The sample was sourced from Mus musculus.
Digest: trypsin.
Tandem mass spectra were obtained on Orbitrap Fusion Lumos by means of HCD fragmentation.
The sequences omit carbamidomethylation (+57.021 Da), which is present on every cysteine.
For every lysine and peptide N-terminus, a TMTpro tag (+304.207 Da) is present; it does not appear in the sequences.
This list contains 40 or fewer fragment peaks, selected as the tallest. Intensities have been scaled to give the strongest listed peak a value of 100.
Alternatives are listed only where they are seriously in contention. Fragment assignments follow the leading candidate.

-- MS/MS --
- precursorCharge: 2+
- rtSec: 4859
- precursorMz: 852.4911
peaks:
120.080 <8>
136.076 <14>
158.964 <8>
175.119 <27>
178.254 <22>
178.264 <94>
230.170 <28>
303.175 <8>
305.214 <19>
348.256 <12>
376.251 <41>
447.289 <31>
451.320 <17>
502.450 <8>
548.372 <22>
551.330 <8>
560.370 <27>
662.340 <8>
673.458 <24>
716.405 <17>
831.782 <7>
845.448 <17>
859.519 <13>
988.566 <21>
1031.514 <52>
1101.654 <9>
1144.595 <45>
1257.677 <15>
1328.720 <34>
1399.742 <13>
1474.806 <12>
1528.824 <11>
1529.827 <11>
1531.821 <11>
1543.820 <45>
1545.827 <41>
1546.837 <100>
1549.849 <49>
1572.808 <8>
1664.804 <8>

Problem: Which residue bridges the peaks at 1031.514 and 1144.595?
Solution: With a residue mass of 113.084, leucine or isoleucine (L/I) matches the gap of 113.081.

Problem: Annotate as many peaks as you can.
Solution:
- 1031.514: y11
- 1144.595: y12
- 376.251: b1
- 1328.720: y14
- 447.289: b2
- 175.119: y1
- 560.370: b3
- 673.458: b4
- 988.566: b7
- 305.214: tag ion
- 845.448: y9
- 716.405: y8
- 1257.677: y13
- 859.519: b6
- 348.256: a1
- 1529.827: b14
- 1101.654: b8
- 303.175: y3

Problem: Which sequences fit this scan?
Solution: AALLGEELASAAGAR (prob. 90%)

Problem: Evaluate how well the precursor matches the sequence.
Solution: The theoretical m/z is 852.4842, which gives an error of +8.1 ppm.

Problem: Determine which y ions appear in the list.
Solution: y1, y3, y8, y9, y11, y12, y13 and y14.